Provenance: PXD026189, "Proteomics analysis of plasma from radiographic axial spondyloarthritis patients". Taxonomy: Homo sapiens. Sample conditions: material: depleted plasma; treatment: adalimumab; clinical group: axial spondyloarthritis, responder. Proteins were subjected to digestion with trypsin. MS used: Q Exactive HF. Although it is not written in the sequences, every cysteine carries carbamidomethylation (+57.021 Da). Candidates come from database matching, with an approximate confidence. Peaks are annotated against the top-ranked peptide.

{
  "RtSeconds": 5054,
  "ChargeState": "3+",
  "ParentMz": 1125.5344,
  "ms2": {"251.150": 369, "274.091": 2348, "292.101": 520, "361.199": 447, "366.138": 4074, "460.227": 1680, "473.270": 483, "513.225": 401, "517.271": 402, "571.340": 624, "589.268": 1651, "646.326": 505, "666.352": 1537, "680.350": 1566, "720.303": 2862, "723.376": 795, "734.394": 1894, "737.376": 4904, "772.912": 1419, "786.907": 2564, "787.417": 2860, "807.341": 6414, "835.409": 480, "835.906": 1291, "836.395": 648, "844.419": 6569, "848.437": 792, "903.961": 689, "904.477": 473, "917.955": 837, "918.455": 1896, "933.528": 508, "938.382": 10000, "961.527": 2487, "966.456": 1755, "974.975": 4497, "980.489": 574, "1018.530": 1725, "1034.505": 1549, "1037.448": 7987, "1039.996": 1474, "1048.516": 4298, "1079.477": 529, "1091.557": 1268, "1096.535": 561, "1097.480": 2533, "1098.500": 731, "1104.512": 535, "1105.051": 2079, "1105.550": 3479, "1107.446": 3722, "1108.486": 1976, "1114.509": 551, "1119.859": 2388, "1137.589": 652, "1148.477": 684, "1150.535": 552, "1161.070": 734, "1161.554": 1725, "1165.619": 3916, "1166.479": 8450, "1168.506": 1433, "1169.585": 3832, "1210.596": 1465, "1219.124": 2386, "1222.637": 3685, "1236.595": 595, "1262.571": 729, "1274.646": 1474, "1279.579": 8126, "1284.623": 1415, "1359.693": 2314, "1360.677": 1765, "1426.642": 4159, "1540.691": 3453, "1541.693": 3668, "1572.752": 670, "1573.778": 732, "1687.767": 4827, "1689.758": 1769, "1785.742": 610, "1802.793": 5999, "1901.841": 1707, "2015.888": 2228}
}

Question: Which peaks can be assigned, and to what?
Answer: y(4)+ (460.227); y(5)+ +E (589.268); y(6)+ +M (720.303); y(7)+ +S (807.341); y(8)+ +M (938.382); y(9)+ +V (1037.448); y(10)+ +E (1166.479); y(11)+ +L (1279.579); y(12)+ +F (1426.642); y(13)+ +N (1540.691); y(14)+ +F (1687.767); y(15)+ +D (1802.793); y(16)+ +V (1901.841); y(17)+ +N (2015.888); b(3)+ +GRF (361.199); b(5)+ +PL (571.340); b(6)+ +Y (734.394); b(7)+ +N (848.437); b(8)+ +L (961.527); b(10)+ +GF (1165.619); b(11)+ +G (1222.637); b(12)+ +H (1359.693); b(12)++ (680.350); b(13)++ +N (737.376); b(14)++ +V (786.907); b(15)++ +D (844.419); b(16)++ +F (917.955); b(17)++ +N (974.975); b(18)++ +F (1048.516); b(19)++ +L (1105.051); b(20)++ +E (1169.585); b(21)++ +V (1219.124); b(22)++ +M (1284.623); y(10)-H2O+ (1148.477); y(15)-NH3+ (1785.742); b(15)-H2O++ (835.409); b(15)-NH3++ (835.906); b(17)-NH3++ (966.456); b(18)-NH3++ (1039.996); b(19)-NH3++ (1096.535); b(20)-NH3++ (1161.070); b(21)-NH3++ (1210.596); a(8)+ (933.528); precursor-NH3+++ (1119.859); b(19)++ iso1 (1105.550); y(13)+ iso1 (1541.693)

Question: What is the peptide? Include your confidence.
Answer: GRFPLYNLGFGHNVDFNFLEVMSMENNGR [99%]

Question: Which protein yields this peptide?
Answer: Inter-alpha-trypsin inhibitor heavy chain H1 (ITIH1, P19827), residues 426 to 454.

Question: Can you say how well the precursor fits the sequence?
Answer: The error is +1.6 ppm, given a calculated m/z of 1125.5326.